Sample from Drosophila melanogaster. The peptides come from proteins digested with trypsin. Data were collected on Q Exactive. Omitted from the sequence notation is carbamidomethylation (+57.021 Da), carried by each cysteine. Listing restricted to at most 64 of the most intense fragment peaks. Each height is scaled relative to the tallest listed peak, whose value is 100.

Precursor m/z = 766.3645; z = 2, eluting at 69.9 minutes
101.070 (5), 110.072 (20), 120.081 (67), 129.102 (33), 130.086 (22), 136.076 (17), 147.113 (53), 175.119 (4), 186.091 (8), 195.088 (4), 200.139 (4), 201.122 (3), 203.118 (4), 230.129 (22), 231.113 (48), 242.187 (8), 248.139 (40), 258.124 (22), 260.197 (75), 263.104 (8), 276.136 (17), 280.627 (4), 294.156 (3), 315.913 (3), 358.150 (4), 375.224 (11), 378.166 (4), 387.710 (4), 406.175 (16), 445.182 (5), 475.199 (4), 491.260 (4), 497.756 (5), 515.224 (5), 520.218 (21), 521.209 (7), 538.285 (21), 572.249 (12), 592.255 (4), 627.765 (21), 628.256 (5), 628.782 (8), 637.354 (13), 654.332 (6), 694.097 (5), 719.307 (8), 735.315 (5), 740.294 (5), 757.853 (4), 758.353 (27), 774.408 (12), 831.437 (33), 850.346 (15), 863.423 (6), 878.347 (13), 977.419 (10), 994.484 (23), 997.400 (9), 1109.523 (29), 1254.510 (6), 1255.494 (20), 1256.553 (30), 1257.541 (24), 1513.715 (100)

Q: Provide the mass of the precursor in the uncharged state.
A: The value is 1530.714 Da, the product of (m/z − 1.00728) and 2.

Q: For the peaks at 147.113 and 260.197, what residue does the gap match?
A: Subtraction gives 113.084, which matches the residue mass of leucine or isoleucine (L/I) (113.084).

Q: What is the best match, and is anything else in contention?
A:
1. QFFDYGHVYDLK: 99%

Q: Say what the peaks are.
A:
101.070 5 a1
110.072 20 imm. H
120.081 67 imm. F
129.102 33 y1-H2O
130.086 22 y1-NH3
136.076 17 imm. Y
147.113 53 y1
175.119 4 ?
186.091 8 ?
195.088 4 int(GH)
200.139 4 ?
201.122 3 ?
203.118 4 ?
230.129 22 ?
231.113 48 ?
242.187 8 y2-H2O
248.139 40 a2
258.124 22 b2-H2O
260.197 75 y2
263.104 8 int(FD)
276.136 17 b2
280.627 4 ?
294.156 3 int(GHV)
315.913 3 ?
358.150 4 int(YGH)
375.224 11 y3
378.166 4 int(VYD)
387.710 4 y6^2+
406.175 16 b3-NH3
445.182 5 ?
475.199 4 ?
491.260 4 ?
497.756 5 y8^2+
515.224 5 int(HVYD)
520.218 21 b4-H2O
521.209 7 b4-NH3
538.285 21 y4
572.249 12 ?
592.255 4 ?
627.765 21 b10-H2O^2+
628.256 5 b10-NH3^2+
628.782 8 ?
637.354 13 y5
654.332 6 ?
694.097 5 ?
719.307 8 ?
735.315 5 ?
740.294 5 b6-H2O
757.853 4 p-NH3^2+
758.353 27 ?
774.408 12 y6
831.437 33 y7
850.346 15 ?
863.423 6 ?
878.347 13 b7-NH3
977.419 10 b8-NH3
994.484 23 y8
997.400 9 ?
1109.523 29 y9
1254.510 6 b10-H2O
1255.494 20 b10-NH3
1256.553 30 ?
1257.541 24 ?
1513.715 100 ?

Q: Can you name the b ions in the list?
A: b2.

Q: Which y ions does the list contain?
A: y1, y2, y3, y4, y5, y6, y7, y8 and y9.